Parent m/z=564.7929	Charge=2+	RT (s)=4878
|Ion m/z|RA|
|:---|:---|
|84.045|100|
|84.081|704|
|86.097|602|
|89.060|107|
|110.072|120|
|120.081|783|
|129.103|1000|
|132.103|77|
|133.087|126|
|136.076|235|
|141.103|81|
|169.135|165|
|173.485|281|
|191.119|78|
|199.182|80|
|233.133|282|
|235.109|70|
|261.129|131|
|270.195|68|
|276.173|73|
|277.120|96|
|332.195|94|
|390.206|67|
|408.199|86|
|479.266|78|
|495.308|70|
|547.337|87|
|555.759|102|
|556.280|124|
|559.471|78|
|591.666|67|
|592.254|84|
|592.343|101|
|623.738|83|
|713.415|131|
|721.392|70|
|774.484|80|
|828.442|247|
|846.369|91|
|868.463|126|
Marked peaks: 84.045 is imm. E-18 | 84.081 is imm. K-17 | 86.097 is imm. L/I | 120.081 is imm. F | 233.133 is a2 | 261.129 is b2 | 332.195 is y3 | 390.206 is internal-LFE | 408.199 is b3 | 479.266 is y4 | 556.280 is prec-17(2+) | 721.392 is y6 | 868.463 is y7
Candidates:
1. M(ox)LFELFKNA: 0.99
Molecular formula: C53H81N11O14S
Calculated mass: 1127.5685 Da
Error: +2.4 ppm
Bonds covered: 4 of 8
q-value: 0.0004
Neutral mass: 1127.571 Da
Residues the ladder does not order: M1-L2, E4-L5, K7-A9

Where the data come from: Organism(s): Homo sapiens. The sample: run type: fraction series; strain: SK-N-MC expressing HLA-A*02:01; material: cells; health: Ewing sarcoma; treatment: interferon gamma; dose: 100 IU/mL; time: 24 h; extract: HLA class I peptides (bb7.2 immunoprecipitation); fraction: 8. Protease digestion: not performed. Fragmentation was carried out by HCD, with Orbitrap Fusion as the instrument.